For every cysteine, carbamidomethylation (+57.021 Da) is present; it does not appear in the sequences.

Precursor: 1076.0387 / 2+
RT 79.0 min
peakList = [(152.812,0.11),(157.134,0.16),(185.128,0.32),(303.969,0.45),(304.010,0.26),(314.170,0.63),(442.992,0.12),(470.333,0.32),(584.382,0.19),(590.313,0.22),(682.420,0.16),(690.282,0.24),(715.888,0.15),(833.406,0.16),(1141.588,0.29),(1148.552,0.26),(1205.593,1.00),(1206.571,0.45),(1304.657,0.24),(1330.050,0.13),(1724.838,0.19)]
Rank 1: AIEIYEQVGSNTM[+15.9949]DNPLLK - firm, 99%
Theoretical neutral mass: 2150.0565 Da
Error: +2.9 ppm
Matched intensity: 63%
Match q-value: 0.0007
Source protein: Zgc:158643 (napbb, A1L245)
Taxon: Danio rerio
Observed mass: 2150.063 Da
What each peak is:
y4	470.333
y5 +N	584.382
y10	1148.552
y11 +G	1205.593
y12 +V	1304.657
y15 +YEQ	1724.838
b2 +AI	185.128
b3 +E	314.170
b5 +IY	590.313
y11-CH4SO	1141.588
a2	157.134

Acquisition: The sample comes from Danio rerio. Sample details: material: photoreceptor outer segments (retina); genotype: wild type sibling; time: adult, 5 months; extract: sucrose gradient enriched outer segments. The protein sample was treated with trypsin for digestion. The instrument in this experiment was Q Exactive HF; ions were fragmented by HCD.